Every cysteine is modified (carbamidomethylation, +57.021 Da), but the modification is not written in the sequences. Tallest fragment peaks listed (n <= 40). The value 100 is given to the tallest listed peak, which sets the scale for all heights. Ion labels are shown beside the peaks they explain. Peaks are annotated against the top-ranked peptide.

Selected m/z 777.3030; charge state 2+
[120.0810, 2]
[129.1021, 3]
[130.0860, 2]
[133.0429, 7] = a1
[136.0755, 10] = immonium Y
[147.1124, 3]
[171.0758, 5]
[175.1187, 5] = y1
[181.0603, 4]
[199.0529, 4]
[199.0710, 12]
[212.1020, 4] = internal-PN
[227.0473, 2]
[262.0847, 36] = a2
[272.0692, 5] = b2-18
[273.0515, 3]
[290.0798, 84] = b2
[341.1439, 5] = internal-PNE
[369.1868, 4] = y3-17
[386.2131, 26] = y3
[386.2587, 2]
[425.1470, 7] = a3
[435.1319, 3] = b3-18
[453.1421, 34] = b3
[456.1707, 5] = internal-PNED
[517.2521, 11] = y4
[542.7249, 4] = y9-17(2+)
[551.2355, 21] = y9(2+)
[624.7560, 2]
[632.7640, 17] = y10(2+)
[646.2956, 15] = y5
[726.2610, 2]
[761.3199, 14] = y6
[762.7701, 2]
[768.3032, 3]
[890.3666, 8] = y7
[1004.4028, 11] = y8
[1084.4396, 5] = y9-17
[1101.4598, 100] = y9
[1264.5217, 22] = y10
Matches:
1) CEYPNEDEMPNR (confidence 99%)
PTMs: only the fixed ones
Monoisotopic mass: 1552.5922 Da
Bonds covered: 9 of 11
From protein: Serrate RNA effector molecule homolog (SRRT, Q9BXP5)
Measured neutral mass: 1552.591 Da
Residues the ladder does not order: C1-E2, P10-N11

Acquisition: Sample from Homo sapiens. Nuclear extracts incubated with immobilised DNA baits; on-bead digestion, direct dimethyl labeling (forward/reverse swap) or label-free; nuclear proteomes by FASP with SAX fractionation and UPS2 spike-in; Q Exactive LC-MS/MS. Sample details: strain: K562; treatment: none (nuclear proteome); extract: nuclear extract, FASP digest; method: label-free, SAX fractionation; fraction: SAX pH 4. Fragmentation by HCD.